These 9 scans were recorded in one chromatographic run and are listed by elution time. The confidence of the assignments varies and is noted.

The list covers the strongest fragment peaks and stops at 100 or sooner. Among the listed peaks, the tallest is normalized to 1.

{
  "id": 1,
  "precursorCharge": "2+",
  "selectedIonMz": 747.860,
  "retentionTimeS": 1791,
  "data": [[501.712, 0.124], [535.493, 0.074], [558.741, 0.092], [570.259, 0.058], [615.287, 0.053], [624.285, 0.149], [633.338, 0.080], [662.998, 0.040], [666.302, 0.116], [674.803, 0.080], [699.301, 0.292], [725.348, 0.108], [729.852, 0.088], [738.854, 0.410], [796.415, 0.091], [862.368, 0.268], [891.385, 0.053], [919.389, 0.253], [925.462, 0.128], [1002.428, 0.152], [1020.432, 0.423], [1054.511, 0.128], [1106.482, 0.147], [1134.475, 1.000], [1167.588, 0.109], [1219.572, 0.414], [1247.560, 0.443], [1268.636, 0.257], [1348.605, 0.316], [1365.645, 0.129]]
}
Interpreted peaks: 796.415 = y7, 925.462 = y8 +E, 1054.511 = y9 +E, 1167.588 = y10 +L, 570.259 = b5, 699.301 = b6 +E, 862.368 = b7 +Y, 919.389 = b8 +G, 1020.432 = b9 +T, 1134.475 = b10 +N, 1247.560 = b11 +L, 1348.605 = b12 +T, 1002.428 = b9-18, 891.385 = a8, 1106.482 = a10, 1219.572 = a11, 738.854 = prec-18^2
Likeliest peptide: M(+15.99)PT(-18.01)LEEYGTNLTK, 55%; else none of these, 45%

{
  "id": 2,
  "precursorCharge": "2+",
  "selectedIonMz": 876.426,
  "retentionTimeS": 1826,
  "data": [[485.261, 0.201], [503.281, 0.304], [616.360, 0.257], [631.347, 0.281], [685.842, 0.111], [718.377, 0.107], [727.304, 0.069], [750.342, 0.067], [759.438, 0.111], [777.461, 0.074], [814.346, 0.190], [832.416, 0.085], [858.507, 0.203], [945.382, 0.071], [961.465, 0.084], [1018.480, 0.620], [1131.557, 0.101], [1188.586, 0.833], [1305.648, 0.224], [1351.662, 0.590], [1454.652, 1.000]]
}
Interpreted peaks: 503.281 = y5, 631.347 = y6 +Q, 718.377 = y7 +S, 832.416 = y8 +N, 961.465 = y9 +E, 1018.480 = y10 +G, 1131.557 = y11 +L, 1188.586 = y12 +G, 1351.662 = y13 +Y
Likeliest peptide: EASLYGLGENSQAN(+0.98)GIK, 90%

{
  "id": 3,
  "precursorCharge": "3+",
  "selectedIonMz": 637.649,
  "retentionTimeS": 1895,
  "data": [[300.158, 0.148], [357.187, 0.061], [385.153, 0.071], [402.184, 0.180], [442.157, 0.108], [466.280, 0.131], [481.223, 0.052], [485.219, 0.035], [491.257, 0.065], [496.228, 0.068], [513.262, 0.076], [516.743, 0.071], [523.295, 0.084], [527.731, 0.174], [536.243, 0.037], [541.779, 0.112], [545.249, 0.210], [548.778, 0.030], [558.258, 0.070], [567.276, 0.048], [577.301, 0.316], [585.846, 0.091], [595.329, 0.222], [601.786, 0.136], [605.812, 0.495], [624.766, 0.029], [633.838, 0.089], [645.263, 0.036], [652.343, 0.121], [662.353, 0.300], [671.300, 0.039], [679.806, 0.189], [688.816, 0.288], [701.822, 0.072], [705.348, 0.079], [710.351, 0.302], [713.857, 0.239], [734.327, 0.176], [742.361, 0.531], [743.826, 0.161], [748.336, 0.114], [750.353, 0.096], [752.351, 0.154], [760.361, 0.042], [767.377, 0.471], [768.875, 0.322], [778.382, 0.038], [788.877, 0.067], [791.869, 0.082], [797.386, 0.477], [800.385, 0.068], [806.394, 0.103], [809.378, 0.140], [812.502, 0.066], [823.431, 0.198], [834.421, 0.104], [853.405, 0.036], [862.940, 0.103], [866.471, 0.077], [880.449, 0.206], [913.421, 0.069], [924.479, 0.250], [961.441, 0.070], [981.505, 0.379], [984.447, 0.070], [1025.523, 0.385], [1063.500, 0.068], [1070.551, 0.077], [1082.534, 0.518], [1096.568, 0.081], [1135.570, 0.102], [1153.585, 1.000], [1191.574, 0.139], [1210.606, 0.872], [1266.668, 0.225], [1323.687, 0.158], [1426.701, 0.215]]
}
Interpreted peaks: 466.280 = y3 +YRK, 652.343 = y4 +E(+57.02), 767.377 = y5 +D, 880.449 = y6 +L, 981.505 = y7 +T, 491.257 = y7^2, 1082.534 = y8 +T, 541.779 = y8^2, 1153.585 = y9 +A, 577.301 = y9^2, 1210.606 = y10 +G, 605.812 = y10^2, 1323.687 = y11 +I, 662.353 = y11^2, 742.361 = y12^2 +C(+57.02), 806.394 = y13^2 +Q, 862.940 = y14^2 +L, 300.158 = b3 +GEL, 750.353 = y5-17, 1135.570 = y9-18, 797.386 = y13-18^2, 913.421 = b9-17, 402.184 = internal-LQC(+57.02)
Likeliest peptide: GELQC(+57.02)IGATTLDE(+57.02)YRK, 45%; else GELQC(+57.02)IGATTLD(+57.02)EYRK, 15%; else GELQC(+57.02)IGATTID(+57.02)EYRK, 15%; else none of these, 25%

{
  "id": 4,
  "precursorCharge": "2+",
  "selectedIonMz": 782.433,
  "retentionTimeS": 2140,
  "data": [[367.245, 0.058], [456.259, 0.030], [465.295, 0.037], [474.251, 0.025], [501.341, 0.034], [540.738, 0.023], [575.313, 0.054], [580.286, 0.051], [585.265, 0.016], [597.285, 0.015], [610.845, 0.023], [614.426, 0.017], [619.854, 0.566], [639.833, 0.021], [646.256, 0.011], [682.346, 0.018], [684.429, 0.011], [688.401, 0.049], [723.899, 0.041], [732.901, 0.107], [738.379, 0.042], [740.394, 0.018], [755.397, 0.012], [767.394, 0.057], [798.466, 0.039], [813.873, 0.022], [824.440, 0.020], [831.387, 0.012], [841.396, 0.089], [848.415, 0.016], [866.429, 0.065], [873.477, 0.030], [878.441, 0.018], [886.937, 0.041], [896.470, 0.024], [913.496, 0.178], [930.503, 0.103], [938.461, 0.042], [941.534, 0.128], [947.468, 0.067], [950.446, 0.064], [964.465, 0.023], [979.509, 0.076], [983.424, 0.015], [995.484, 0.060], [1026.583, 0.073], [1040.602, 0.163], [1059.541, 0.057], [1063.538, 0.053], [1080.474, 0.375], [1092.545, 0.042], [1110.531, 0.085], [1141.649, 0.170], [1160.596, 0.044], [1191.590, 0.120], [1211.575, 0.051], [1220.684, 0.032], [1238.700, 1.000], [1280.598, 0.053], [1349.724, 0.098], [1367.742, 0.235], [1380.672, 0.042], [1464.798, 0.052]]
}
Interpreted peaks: 501.341 = y4, 614.426 = y5 +I, 941.534 = y8 +DE(-18.01)T, 1040.602 = y9 +V, 1141.649 = y10 +T, 1238.700 = y11 +P, 619.854 = y11^2, 1367.742 = y12 +E, 1464.798 = y13 +P, 732.901 = y13^2, 950.446 = b9, 1063.538 = b10 +I, 1191.590 = b11 +Q, 1220.684 = y11-18, 610.845 = y11-18^2, 1349.724 = y12-18, 723.899 = y13-18^2, 831.387 = b8-18
Likeliest peptide: VPEPTVDE(-18.01)TIQILK, 50%; else VPEPTVD(-18.01)ETIQILK, 25%; else VPEPTVDET(-18.01)IQILK, 10%
The peaks do not settle the modification site.

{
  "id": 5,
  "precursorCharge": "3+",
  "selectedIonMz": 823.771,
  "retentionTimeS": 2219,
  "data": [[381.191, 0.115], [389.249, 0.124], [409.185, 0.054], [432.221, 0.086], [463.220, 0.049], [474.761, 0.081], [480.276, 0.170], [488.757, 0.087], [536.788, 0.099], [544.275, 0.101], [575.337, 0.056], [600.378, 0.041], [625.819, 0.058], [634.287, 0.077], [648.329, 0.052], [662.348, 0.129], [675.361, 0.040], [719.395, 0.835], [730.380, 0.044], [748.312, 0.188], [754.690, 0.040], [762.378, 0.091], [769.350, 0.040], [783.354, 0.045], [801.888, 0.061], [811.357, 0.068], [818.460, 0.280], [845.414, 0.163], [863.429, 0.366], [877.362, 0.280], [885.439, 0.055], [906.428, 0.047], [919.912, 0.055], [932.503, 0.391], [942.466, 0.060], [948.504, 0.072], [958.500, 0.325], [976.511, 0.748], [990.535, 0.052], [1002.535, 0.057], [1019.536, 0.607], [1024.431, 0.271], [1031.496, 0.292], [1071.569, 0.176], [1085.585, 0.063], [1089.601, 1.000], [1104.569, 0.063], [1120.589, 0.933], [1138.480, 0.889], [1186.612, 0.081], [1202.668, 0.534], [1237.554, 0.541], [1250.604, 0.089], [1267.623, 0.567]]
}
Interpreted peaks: 575.337 = y5, 719.395 = y7 +GS, 818.460 = y8 +V, 932.503 = y9 +N, 1019.536 = y10 +S, 1120.589 = y11 +T, 1267.623 = y12 +M(+15.99), 463.220 = b4, 648.329 = b5 +K(+57.02), 762.378 = b6 +N, 863.429 = b7 +T, 432.221 = b7^2, 976.511 = b8 +L, 488.757 = b8^2, 1089.601 = b9 +L, 1202.668 = b10 +I, 675.361 = b11^2 +M(+15.99), 1250.604 = y12-17, 845.414 = b7-18, 958.500 = b8-18, 1071.569 = b9-18, 536.788 = b9-17^2
Likeliest peptide: TVDFK(+57.02)NTLLIM(+15.99)TSNVGSSVIEK, 60%; else TVD(+57.02)FKNTLLIM(+15.99)TSNVGSSVIEK, 5%; else none of these, 35%
The peaks do not settle the modification site.

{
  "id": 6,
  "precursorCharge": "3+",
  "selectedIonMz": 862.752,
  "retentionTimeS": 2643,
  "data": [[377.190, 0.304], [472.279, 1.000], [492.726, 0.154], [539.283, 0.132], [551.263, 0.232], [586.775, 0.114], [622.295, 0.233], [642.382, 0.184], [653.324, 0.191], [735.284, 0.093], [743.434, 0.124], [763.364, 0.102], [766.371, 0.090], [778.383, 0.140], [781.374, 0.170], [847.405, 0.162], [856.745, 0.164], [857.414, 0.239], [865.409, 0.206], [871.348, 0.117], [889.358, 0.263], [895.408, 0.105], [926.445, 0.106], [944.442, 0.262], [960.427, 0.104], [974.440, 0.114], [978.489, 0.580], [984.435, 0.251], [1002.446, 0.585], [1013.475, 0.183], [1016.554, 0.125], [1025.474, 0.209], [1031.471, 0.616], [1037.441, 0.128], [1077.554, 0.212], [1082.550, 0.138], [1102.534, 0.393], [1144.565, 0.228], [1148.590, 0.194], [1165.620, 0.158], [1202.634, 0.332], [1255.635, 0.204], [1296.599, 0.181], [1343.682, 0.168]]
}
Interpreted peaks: 653.324 = y5, 781.374 = y6 +Q, 944.442 = y7 +Y, 1031.471 = y8 +S, 1144.565 = y9 +L, 889.358 = b7, 1002.446 = b8 +L, 551.263 = b9^2 +V, 586.775 = b10^2 +A, 622.295 = b11^2 +A, 778.383 = b14^2 +AQL, 763.364 = y6-18, 926.445 = y7-18, 1013.475 = y8-18, 871.348 = b7-18, 984.435 = b8-18, 492.726 = b8-18^2, 1296.599 = b12-18, 856.745 = prec-18^3
Likeliest peptide: LRYTDESLVAAAQLSYQYISDR, carrying an aluminium ion in place of three protons (+23.958 Da) at an undetermined site, 40%; else none of these, 60%

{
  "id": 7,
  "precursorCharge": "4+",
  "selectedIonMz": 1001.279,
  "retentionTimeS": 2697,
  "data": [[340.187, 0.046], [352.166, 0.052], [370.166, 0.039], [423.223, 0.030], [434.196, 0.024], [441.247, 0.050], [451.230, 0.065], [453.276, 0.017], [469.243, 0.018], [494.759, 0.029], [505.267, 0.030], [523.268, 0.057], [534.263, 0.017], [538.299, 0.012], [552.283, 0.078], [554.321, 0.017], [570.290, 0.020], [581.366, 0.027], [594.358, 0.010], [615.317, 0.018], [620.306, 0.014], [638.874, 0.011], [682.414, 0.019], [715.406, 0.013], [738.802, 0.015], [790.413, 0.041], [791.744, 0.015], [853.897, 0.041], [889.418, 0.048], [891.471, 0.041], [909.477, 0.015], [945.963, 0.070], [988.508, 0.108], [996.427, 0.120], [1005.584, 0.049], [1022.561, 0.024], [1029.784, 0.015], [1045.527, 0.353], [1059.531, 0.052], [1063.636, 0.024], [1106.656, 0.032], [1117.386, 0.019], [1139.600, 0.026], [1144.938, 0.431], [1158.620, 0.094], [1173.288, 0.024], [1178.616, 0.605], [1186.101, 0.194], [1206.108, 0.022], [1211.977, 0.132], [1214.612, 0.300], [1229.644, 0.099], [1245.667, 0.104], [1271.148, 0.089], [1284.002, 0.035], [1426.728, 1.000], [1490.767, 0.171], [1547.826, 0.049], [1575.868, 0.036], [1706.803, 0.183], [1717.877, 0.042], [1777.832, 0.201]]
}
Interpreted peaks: 505.267 = y4, 620.306 = y5 +D, 790.413 = y7 +GL, 988.508 = y9 +PT, 494.759 = y9^2, 1045.527 = y10 +G, 523.268 = y10^2, 1158.620 = y11 +I, 1229.644 = y12 +A, 615.317 = y12^2, 1706.803 = y16, 853.897 = y16^2, 1777.832 = y17 +A, 889.418 = y17^2, 945.963 = y18^2 +L, 1059.531 = y20^2 +NI, 1186.101 = y23^2 +PGV, 1214.612 = y24^2 +G, 1271.148 = y25^2 +I, 1426.728 = y28^2 +PDV, 1490.767 = y29^2 +K, 1144.938 = y33^3, 1178.616 = y34^3 +T, 370.166 = b4, 469.243 = b5 +V, 570.290 = b6 +T, 909.477 = b9 +PEI, 1022.561 = b10 +L, 1206.108 = y24-17^2, 352.166 = b4-18, 451.230 = b5-18, 552.283 = b6-18, 891.471 = b9-18, 1547.826 = b31-17^2, 441.247 = a5, 340.187 = internal-PEI, 581.366 = internal-PEILK, 594.358 = internal-PGVNIL
Likeliest peptide: GPNTVTPEILKPDVIGPGVNILAGW(+31.99)SDAIGPTGLDKDSR, 85%; else none of these, 15%

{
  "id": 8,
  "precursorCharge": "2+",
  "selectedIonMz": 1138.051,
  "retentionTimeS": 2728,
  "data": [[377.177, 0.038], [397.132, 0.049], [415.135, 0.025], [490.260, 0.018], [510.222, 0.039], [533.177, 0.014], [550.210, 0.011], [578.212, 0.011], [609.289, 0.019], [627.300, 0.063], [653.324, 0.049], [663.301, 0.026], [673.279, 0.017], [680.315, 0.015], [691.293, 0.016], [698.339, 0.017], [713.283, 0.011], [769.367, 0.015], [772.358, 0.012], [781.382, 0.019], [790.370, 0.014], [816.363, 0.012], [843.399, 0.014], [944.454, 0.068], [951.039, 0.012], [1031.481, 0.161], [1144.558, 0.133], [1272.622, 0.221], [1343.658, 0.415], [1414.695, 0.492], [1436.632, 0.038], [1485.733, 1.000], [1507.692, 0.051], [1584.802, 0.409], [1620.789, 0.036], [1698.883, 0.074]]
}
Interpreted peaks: 377.177 = y3 +SDR, 490.260 = y4 +I, 653.324 = y5 +Y, 781.382 = y6 +Q, 944.454 = y7 +Y, 1031.481 = y8 +S, 1144.558 = y9 +L, 1272.622 = y10 +Q, 1343.658 = y11 +A, 1414.695 = y12 +A, 1485.733 = y13 +A, 1584.802 = y14 +V, 578.212 = b5, 691.293 = b6 +L, 790.370 = b7 +V, 673.279 = b6-18, 772.358 = b7-18, 663.301 = a6
Likeliest peptide: YTD(-18.01)ESLVAAAQLSYQYISDR, 35%; else YT(-18.01)DESLVAAAQLSYQYISDR, 25%; else YTDE(-18.01)SLVAAAQLSYQYISDR, 20%; else YTDES(-18.01)LVAAAQLSYQYISDR, 5%
The peaks do not settle the modification site.

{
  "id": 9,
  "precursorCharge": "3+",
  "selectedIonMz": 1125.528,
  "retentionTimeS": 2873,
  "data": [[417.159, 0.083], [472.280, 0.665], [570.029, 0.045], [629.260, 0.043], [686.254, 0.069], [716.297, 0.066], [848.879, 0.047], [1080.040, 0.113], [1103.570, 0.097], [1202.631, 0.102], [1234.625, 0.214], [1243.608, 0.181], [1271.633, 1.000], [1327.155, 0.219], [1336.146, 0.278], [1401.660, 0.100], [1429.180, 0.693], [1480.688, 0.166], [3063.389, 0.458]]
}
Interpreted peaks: 472.280 = y4, 1103.570 = y10, 1202.631 = y11 +V, 1271.633 = y23^2, 1336.146 = y24^2 +E, 1429.180 = y26^2 +GE, 417.159 = b4, 1234.625 = y22-17^2, 1327.155 = y24-18^2, 686.254 = b7-18
Likeliest peptide: AESETGEEGP(+15.99)M(+15.99)VTESDIQHIVSSWTGIPVEK, 30%; else none of these, 70%

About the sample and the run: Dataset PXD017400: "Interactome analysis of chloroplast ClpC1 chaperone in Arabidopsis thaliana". The sample is from Arabidopsis thaliana. In vivo substrate trapping of the chloroplast chaperone CLPC1 in Arabidopsis thaliana. Rosette leaf extracts from plants expressing STREPII-tagged CLPC1 wild type or a Walker B trap mutant were affinity purified and analysed by gel-slice LC-MS/MS to find enriched interactors. Strep-Tactin XT affinity purification, SDS-PAGE, 6 gel slices per lane, in-gel trypsin digestion, nanoLC C18 100 min gradient, Q Exactive data-dependent MS/MS. The sample: material: rosette leaf, StrepTactin affinity eluate. The peptides come from proteins digested with trypsin. MS used: Q Exactive.